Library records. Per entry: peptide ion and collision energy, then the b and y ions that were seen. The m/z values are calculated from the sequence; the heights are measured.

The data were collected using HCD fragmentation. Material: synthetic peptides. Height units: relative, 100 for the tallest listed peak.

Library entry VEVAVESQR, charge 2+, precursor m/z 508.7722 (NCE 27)
175.119 4 y1
229.118 100 b2
303.178 2 y2
309.664 4 y5²⁺
328.187 23 b3
345.182 1 y6²⁺
390.210 13 y3
394.717 9 y7²⁺
399.224 16 b4
459.238 2 y8²⁺
498.292 2 b5
519.252 37 y4
618.321 43 y5
689.358 71 y6
788.426 79 y7
917.469 9 y8

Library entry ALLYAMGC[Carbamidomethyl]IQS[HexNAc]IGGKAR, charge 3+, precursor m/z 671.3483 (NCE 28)
175.119 8 y1
185.128 100 b2
246.156 3 y2
298.213 59 b3
461.276 13 b4
488.294 25 y5
532.313 16 b5
566.820 3 y9²⁺
601.378 4 y6
663.353 4 b6
675.346 72 y11²⁺
740.866 10 y12²⁺
776.385 22 y13²⁺
857.916 22 y14²⁺
891.489 4 y7
914.458 12 y15²⁺
1019.548 4 y8
1349.684 27 y11

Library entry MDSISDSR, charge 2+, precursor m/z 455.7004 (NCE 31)
175.119 4 y1
247.075 43 b2
262.151 70 y2
334.107 20 b3
377.178 6 y3
447.191 4 b4
464.210 63 y4
577.294 21 y5
664.326 100 y6
779.353 82 y7

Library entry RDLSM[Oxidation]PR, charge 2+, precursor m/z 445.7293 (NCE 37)
175.119 100 y1
272.135 38 b2
272.172 48 y2
385.219 20 b3
472.251 55 b4
619.287 18 b5

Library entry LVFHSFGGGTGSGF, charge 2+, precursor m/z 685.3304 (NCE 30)
166.086 100 y1
213.160 28 b2
223.108 99 y2
310.140 21 y3
367.161 13 y4
497.287 25 b4
584.319 22 b5
731.388 23 b6
845.430 21 b8
902.452 29 b9
1003.500 18 b10
1060.521 20 b11
1147.553 27 b12
1204.575 13 b13

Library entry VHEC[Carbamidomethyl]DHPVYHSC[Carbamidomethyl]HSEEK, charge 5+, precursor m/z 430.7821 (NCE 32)
147.113 47 y1
237.135 100 b2
276.155 58 y2
315.148 20 y5²⁺
366.177 22 b3
395.163 27 y6²⁺
438.177 39 b7²⁺
438.679 62 y7²⁺
458.203 20 y11³⁺
487.711 29 b8²⁺
492.230 43 y4
507.209 33 y8²⁺
569.243 24 b9²⁺
588.741 49 y9²⁺
629.289 45 y5
638.275 27 y10²⁺
641.235 24 b5
686.801 22 y11²⁺
778.294 25 b6
789.320 16 y6
876.352 42 y7
1013.411 19 y8

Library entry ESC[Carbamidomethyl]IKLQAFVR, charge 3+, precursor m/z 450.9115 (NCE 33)
175.119 42 y1
274.187 29 y2
421.256 55 y3
431.269 66 y7²⁺
487.811 24 y8²⁺
492.293 100 y4
567.826 28 y9²⁺
611.342 11 y10²⁺
620.352 70 y5
733.436 79 y6
861.531 36 y7

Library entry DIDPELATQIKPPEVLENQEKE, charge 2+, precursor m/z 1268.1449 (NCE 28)
276.155 5 y2
344.145 2 b3
405.198 2 y3
533.257 2 y4
570.241 4 b5
647.299 6 y5
683.325 7 b6
754.362 12 b7
776.342 3 y6
855.409 6 b8
889.426 4 y7
891.468 3 y15²⁺
926.986 3 y16²⁺
988.495 2 y8
1066.050 1 b19²⁺
1096.576 100 y19²⁺
1154.089 7 y20²⁺
1194.618 1 b21²⁺
1210.631 6 y21²⁺
1214.590 2 y10
1224.647 2 b11
1311.643 28 y11
1439.738 4 y12

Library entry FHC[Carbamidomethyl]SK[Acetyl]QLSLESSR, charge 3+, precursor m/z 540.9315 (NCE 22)
175.119 2 y1
262.151 1 y2
285.135 4 b2
296.158 8 y5²⁺
339.674 9 y6²⁺
349.183 19 y3
351.655 12 b5²⁺
396.217 7 y7²⁺
415.684 54 b6²⁺
445.165 1 b3
460.246 4 y8²⁺
472.226 48 b7²⁺
478.226 53 y4
515.742 36 b8²⁺
545.299 1 y9²⁺
572.284 8 b9²⁺
591.310 51 y5
636.806 8 b10²⁺
668.830 1 y11²⁺
678.342 100 y6
680.322 3 b11²⁺
702.303 15 b5
791.426 28 y7
830.361 38 b6
919.484 7 y8
943.445 12 b7
1030.477 5 b8

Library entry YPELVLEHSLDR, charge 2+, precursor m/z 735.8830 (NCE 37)
175.119 49 y1
261.123 34 b2
290.146 5 y2
378.685 2 y6²⁺
390.166 43 b3
403.230 6 y3
435.227 6 y7²⁺
484.762 5 y8²⁺
490.262 23 y4
491.256 2 b8²⁺
503.250 16 b4
541.304 8 y9²⁺
602.318 4 b5
605.825 4 y10²⁺
627.321 66 y5
654.351 18 y11²⁺
756.363 51 y6
869.448 100 y7
968.516 68 y8
1081.600 41 y9
1210.643 37 y10
1307.695 8 y11

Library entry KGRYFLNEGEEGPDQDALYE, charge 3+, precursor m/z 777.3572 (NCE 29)
148.060 44 y1
311.124 100 y2
424.208 4 y3
504.767 2 b8²⁺
597.799 15 b10²⁺
652.357 3 b5
662.320 11 b11²⁺
690.831 21 b12²⁺
739.357 6 b13²⁺
765.441 5 b6
796.871 19 b14²⁺
860.900 8 b15²⁺
879.484 5 b7
918.413 42 b16²⁺
953.932 63 b17²⁺
1008.526 4 b8
1010.474 53 b18²⁺
1065.548 3 b9
1092.006 5 b19²⁺
1194.590 5 b10
1323.633 3 b11

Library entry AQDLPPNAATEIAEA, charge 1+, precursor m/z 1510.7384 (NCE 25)
525.267 2 b5
736.362 5 b7
807.400 13 b8
878.437 16 b9
979.484 10 b10
986.479 4 y10
1083.532 100 y11
1108.527 20 b11
1196.616 7 y12
1221.611 39 b12
1292.648 22 b13
1311.643 2 y13
1421.691 26 b14